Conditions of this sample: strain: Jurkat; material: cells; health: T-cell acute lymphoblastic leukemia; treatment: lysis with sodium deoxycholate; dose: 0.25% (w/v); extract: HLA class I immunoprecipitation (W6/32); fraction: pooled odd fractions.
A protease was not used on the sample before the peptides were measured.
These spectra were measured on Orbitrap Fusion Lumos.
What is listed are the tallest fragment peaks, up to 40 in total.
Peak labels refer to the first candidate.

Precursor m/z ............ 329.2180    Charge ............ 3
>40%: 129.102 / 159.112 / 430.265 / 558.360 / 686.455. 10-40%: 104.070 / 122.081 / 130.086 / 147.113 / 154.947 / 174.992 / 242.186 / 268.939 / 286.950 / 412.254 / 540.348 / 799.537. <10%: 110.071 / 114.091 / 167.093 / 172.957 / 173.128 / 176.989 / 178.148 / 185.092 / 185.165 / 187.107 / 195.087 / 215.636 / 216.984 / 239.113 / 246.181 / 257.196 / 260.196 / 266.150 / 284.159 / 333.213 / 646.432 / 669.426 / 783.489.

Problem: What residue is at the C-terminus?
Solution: K (lysine).

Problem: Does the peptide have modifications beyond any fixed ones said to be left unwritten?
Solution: No, none.

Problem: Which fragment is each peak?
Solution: 147.113: y1; 246.181: y2; 333.213: y3; 430.265: y4; 215.636: y4++; 558.360: y5; 686.455: y6; 799.537: y7; 187.107: b2; 129.102: y1-H2O; 130.086: y1-NH3; 412.254: y4-H2O; 540.348: y5-H2O; 669.426: y6-NH3; 159.112: a2; 185.092: int PS; 242.186: int LK; 257.196: int KK; 266.150: int PSV-H2O; 284.159: int PSV

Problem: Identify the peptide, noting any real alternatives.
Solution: SVLKKPSVK
Confidence in the match: 0.99

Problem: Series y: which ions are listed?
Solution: y1, y2, y3, y4, y5, y6 and y7.

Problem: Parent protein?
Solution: Cell division cycle-associated protein 2 (CDCA2, Q69YH5), residues 329 to 337.

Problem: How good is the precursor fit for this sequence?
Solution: Taking 329.2183 as the calculated m/z, the error equals -1.0 ppm.